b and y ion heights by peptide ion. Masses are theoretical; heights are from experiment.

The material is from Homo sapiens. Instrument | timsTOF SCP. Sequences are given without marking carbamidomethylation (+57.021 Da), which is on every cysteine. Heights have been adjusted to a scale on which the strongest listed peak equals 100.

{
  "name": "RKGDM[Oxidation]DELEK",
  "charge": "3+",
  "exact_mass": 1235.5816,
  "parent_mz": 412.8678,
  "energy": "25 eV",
  "mz": [424.682,360.161,389.239,633.309,518.282,342.225,848.357,457.252,719.314,961.441],
  "abundance": [100,76,63,55,48,44,43,40,28,17],
  "ann": ["b7++","b6++","y3+","y5+","y4+","b3+","b7+","b4+","b6+","b8+"]
}

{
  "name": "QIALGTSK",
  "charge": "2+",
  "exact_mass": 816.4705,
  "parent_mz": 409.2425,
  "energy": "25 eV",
  "mz": [392.214,234.145,576.335,689.419,505.298,335.193,671.372],
  "abundance": [100,61,57,48,44,43,32],
  "ann": ["y4+","y2+","y6+","y7+","y5+","y3+","b7+"]
}

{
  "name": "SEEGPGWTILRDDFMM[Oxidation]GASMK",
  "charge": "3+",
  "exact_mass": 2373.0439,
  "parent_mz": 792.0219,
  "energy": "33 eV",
  "mz": [816.383,709.317,909.423,765.859,557.220,986.460,403.146,346.124,217.082,500.199,937.934,918.388,743.299,1014.971,493.244,1079.492],
  "abundance": [100,95,84,77,74,74,72,70,69,57,53,45,44,44,43,36],
  "ann": ["y14++","y12++","y15++","y13++","b6+","y17++","b4+","b3+","b2+","b5+","y16++","y8+","b7+","y18++","y5+","y19++"]
}

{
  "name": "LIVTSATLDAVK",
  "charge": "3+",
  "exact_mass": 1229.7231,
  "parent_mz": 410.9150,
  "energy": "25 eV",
  "mz": [804.446,427.292,1004.562,502.785,402.727,317.218,717.414,585.361,686.408],
  "abundance": [100,82,80,76,65,64,63,60,37],
  "ann": ["y8+","b4+","y10+","y10++","y8++","y3+","y7+","b6+","b7+"]
}

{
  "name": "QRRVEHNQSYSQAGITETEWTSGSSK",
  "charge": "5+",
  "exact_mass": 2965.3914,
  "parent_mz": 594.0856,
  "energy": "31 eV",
  "mz": [460.744,234.145,693.337,757.366,821.396,441.204,792.885,649.821,877.938,378.198,566.278,465.230,752.357,791.373,568.289,881.400,982.448],
  "abundance": [100,79,77,75,67,66,65,63,57,50,45,41,38,35,29,24,16],
  "ann": ["b7++","y2+","b11++","b12++","b14++","y8++","b13++","b10++","b15++","y4+","y6+","y5+","y7+","y15++","b9++","y8+","y9+"]
}

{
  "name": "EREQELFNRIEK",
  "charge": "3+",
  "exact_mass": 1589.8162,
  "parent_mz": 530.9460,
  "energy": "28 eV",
  "mz": [806.452,672.295,722.863,543.252,545.341,658.341,653.344,336.651,785.379,276.155,659.383,601.799,403.730,460.272,415.194,932.447,919.536],
  "abundance": [100,98,98,91,77,70,65,61,59,58,58,57,56,54,40,33,26],
  "ann": ["y6+","b5+","b11++","b4+","y4+","b10++","y10++","b5++","b6+","y2+","y5+","b9++","y6++","y7++","b3+","b7+","y7+"]
}